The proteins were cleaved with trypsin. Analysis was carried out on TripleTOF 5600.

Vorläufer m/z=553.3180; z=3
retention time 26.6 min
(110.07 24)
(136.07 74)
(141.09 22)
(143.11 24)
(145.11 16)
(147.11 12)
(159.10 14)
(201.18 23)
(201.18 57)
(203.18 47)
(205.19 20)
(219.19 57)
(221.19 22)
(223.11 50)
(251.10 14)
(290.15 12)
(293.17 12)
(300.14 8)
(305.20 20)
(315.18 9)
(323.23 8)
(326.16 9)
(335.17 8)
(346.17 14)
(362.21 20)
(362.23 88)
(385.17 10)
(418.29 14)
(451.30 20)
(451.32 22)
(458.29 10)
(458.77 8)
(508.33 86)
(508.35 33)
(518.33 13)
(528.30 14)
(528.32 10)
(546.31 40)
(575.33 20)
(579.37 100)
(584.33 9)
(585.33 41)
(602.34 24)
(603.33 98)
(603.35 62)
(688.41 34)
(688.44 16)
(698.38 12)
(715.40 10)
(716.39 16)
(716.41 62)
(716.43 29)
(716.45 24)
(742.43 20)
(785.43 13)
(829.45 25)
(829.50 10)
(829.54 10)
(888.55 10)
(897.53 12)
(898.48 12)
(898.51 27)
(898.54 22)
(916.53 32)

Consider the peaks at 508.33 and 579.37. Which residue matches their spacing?
The separation is 71.04, consistent with alanine (A) at residue mass 71.04.

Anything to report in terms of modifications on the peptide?
Yes, the peptide has an iTRAQ 8-plex tag on the N-terminus and an iTRAQ 8-plex tag on K11.

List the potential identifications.
1) [iTRAQ8plex]-GPSGLLSYAGK[iTRAQ8plex] [firm]

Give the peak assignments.
579.37 [y_3+]; 603.33 [b_4+]; 362.23 [b_1+]; 508.33 [y_2+]; 136.07 [imm(Y)]; 585.33 [b_4-H2O+]; 546.31 [b_3+]; 916.53 [b_7+]; 716.43 [b_5+]; 829.45 [y_5+]; 451.32 [y_1+]; 898.54 [b_7-H2O+]; 742.43 [y_4+]; 528.30 [b_3-H2O+]; 518.33 [a_3+]; 528.32 [y_7++]; 829.50 [b_6+]

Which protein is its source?
NADH-cytochrome b5 reductase 1 (Cyb5r1, Q5EB81), residues 148 to 158.